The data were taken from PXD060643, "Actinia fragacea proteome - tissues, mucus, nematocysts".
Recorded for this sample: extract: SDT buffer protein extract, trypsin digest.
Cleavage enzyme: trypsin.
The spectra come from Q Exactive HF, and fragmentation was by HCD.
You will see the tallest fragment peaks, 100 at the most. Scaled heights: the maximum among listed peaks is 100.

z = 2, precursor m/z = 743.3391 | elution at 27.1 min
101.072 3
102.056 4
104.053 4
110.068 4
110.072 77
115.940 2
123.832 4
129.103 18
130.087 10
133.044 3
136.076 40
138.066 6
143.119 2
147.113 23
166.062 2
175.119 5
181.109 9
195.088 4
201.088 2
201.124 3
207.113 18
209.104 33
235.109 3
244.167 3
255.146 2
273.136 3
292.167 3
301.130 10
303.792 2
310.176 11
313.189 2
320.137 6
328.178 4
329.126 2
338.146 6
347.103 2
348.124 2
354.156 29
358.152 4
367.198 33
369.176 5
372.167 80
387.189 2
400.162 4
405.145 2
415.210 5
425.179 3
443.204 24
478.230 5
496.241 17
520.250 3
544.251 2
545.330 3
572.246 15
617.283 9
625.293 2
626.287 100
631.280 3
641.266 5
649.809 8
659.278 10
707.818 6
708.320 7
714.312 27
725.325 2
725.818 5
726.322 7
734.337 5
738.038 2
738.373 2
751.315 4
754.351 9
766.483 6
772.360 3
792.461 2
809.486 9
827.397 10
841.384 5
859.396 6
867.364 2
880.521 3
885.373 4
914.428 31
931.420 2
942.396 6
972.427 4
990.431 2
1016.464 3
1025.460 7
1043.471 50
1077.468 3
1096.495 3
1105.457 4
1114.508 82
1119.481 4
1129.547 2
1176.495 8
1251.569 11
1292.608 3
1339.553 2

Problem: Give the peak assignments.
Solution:
y1 +K: 147.113
y2 +Y: 310.176
y3 +G: 367.198
y4 +E: 496.241
y6 +SM: 714.312
y7 +I: 827.397
y8 +S: 914.428
y9 +E: 1043.471
y10 +A: 1114.508
y11 +H: 1251.569
y11++: 626.287
y12++ +Y: 707.818
b2 +AY: 235.109
b3 +H: 372.167
b4 +A: 443.204
b5 +E: 572.246
b6 +S: 659.278
b7 +I: 772.360
b8 +S: 859.396
b9 +M: 990.431
b10 +E: 1119.481
b11 +G: 1176.495
b12 +Y: 1339.553
y1-H2O: 129.103
y1-NH3: 130.087
y2-H2O: 292.167
y4-H2O: 478.230
y9-H2O: 1025.460
y10-H2O: 1096.495
y11-H2O++: 617.283
b3-H2O: 354.156
b6-H2O: 641.266
b7-H2O: 754.351
b8-H2O: 841.384
b9-H2O: 972.427
a2: 207.113
a4: 415.210
a5: 544.251
a6: 631.280
p-H2O++: 734.337
int HA-CO: 181.109
int AE: 201.088
int SI: 201.124
int HA: 209.104
int YH-CO: 273.136
int YH: 301.130
int HAE-H2O: 320.137
int HAE: 338.146
int SME: 348.124
int SMEG: 405.145
int HAES: 425.179
imm(E): 102.056
imm(M): 104.053
imm(H): 110.072
imm(Y): 136.076
y12++ isotope: 708.320

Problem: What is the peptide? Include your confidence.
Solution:
1. AYHAESISMEGYK - 99%

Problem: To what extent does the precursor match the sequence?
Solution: The computed m/z is 743.3376; the error is therefore +2.1 ppm.

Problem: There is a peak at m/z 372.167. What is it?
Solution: m/z 372.167 is assigned as b3, that is, the first 3 residues (AYH), charge 1+.

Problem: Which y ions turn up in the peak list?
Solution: y1, y2, y3, y4, y6, y7, y8, y9, y10, y11 and y12.

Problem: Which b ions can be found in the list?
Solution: b2, b3, b4, b5, b6, b7, b8, b9, b10, b11 and b12.